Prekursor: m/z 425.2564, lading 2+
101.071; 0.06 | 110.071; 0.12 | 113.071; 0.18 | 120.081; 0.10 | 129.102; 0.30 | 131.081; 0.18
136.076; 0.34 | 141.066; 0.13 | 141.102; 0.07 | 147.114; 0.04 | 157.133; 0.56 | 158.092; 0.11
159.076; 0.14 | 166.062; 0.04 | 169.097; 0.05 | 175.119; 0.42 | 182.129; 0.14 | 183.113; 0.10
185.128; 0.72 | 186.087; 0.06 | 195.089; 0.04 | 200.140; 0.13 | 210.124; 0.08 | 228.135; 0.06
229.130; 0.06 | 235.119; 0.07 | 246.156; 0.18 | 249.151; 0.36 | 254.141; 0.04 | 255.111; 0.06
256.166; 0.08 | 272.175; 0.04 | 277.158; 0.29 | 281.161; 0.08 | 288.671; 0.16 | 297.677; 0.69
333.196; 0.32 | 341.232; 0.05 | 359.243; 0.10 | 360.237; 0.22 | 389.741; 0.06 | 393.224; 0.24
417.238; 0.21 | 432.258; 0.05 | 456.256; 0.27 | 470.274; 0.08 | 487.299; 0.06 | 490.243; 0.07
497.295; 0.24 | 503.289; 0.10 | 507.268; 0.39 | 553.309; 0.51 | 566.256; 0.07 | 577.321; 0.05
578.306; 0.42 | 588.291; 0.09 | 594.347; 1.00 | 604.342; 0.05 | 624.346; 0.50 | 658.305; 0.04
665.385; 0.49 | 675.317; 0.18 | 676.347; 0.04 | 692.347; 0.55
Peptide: ALAPHGKR - near certain, 99%
PTMs: none
Matched intensity: 44%
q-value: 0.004
Protein's organism: Akkermansia muciniphila
Cleavage: one end was not made by the enzyme
Order not fixed by the main ion series: G6-K7
Labelled peaks:
- 175.12: y1
- 360.24: y3
- 497.30: y4
- 249.15: y4++
- 594.35: y5
- 297.68: y5++
- 665.39: y6
- 333.20: y6++
- 389.74: y7++
- 185.13: b2
- 256.17: b3
- 158.09: y1-NH3
- 577.32: y5-NH3
- 157.13: a2
- 141.10: internal AP-CO
- 169.10: internal AP
- 195.09: internal HG
- 235.12: internal PH
- 110.07: imm H

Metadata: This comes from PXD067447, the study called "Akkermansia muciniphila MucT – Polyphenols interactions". Species: Akkermansia muciniphila ATCC BAA-835. Sample conditions: strain: MucT (ATCC BAA-835); material: cells; medium: basal medium; treatment: vehicle control; time: 12 h. Digested with trypsin. Recorded with HCD fragmentation (instrument: Orbitrap Exploris 480).